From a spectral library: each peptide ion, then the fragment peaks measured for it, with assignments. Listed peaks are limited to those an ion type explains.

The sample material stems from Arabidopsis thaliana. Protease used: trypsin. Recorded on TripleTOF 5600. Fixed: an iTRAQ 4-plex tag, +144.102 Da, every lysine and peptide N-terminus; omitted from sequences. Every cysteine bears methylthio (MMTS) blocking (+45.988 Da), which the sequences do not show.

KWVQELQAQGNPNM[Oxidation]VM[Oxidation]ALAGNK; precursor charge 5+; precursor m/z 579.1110
145.109:24.6%(cleaved tag) 200.102:16.6%(QA internal) 291.210:79.9%(y1) 359.140:34.4%(PNM[Oxidation] internal) 417.303:26.1%(b1) 445.257:19.3%(y3-NH3)
462.284:59.8%(y3) 533.317:100.0%(y4) 646.399:23.9%(y5) 674.453:16.6%(a3) 702.448:18.6%(b3) 717.444:23.9%(y6)
830.524:29.2%(b4) 864.484:26.5%(y7) 899.547:16.6%(y8-CH4SO) 931.566:20.0%(a5) 959.549:50.3%(b5) 1072.645:65.0%(b6)
1200.711:57.6%(b7) 1271.747:23.9%(b8) 1456.818:16.6%(b10)
ID confidence: high